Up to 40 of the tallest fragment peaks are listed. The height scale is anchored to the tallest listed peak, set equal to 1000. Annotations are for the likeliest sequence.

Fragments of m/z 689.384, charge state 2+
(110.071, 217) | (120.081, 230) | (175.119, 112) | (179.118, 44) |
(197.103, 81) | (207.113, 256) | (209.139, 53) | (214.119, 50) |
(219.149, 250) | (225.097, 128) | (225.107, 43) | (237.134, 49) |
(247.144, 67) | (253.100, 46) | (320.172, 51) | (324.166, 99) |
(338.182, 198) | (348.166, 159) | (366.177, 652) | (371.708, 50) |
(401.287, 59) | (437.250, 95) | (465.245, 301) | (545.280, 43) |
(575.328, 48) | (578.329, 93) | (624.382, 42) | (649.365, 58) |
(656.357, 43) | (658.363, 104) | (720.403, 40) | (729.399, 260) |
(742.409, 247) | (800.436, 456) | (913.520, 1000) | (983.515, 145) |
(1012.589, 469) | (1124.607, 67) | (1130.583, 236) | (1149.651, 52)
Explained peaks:
110.071 imm. H
175.119 y1
197.103 SH-CO internal
209.139 HV-CO internal
225.097 SH internal
237.134 HV internal
324.166 SHV internal
338.182 a3
348.166 b3-H2O
366.177 b3
437.250 a4
465.245 b4
545.280 y5
575.328 y11^2+
578.329 b5
649.365 b6
658.363 y6
720.403 b7
729.399 y7
800.436 y8
913.520 y9
1012.589 y10
1149.651 y11
Proposed peptides: {"(+42.01)-VSHVLAALQAGNR": "99%"}
Modifications: acetylation on the N-terminus | Molecular formula: C59H100N20O18 | Explained intensity: 71%

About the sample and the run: Species of origin: Homo sapiens. Recorded for this sample: clinical group: histologically normal; time: adult; material: platelets; extract: SDS-PAGE gel protein fractionation; method: gel fractionation, LTQ Orbitrap Elite; fraction: 02. The protease here was trypsin. MS2 fragmentation method: HCD.